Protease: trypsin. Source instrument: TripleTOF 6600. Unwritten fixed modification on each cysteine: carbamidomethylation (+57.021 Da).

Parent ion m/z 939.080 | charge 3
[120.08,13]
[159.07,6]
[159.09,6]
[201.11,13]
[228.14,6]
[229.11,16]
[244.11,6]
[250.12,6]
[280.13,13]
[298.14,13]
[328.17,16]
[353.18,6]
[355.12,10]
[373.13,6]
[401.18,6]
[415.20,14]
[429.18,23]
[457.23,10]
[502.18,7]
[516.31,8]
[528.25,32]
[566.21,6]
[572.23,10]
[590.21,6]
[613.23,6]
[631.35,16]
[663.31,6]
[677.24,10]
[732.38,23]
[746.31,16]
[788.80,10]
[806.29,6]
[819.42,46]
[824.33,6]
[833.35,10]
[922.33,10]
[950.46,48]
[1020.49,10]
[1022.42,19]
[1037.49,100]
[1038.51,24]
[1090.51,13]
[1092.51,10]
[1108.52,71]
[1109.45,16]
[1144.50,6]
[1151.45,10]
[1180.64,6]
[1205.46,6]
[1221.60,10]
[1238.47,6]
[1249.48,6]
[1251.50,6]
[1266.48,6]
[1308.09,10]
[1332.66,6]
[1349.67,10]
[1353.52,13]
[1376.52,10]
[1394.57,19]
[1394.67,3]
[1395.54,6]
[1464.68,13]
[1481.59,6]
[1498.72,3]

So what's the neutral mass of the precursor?
The neutral mass is 2814.218 Da, from (m/z − 1.00728) × 3.

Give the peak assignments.
1037.49 (y9) | 1108.52 (y10) | 950.46 (y8) | 819.42 (y7) | 528.25 (b5) | 429.18 (b4) | 732.38 (y6) | 328.17 (internal PMV) | 631.35 (y5) | 415.20 (internal SPMV) | 120.08 (imm(F)) | 280.13 (b3-H2O) | 298.14 (b3) | 1090.51 (y10-H2O) | 1464.68 (y13) | 457.23 (internal DDII) | 1221.60 (y11) | 1308.09 (y23^2+) | 1349.67 (y12) | 516.31 (y4) | 502.18 (internal EEDQ) | 1144.50 (y20^2+) | 1332.66 (y12-NH3)

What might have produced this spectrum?
(+42.01)-ASPMVEDSSFEEDQLASMSTDDIIR (0.99)

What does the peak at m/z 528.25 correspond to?
m/z 528.25 is assigned as b5, that is, the first 5 residues (ASPMV), charge 1+.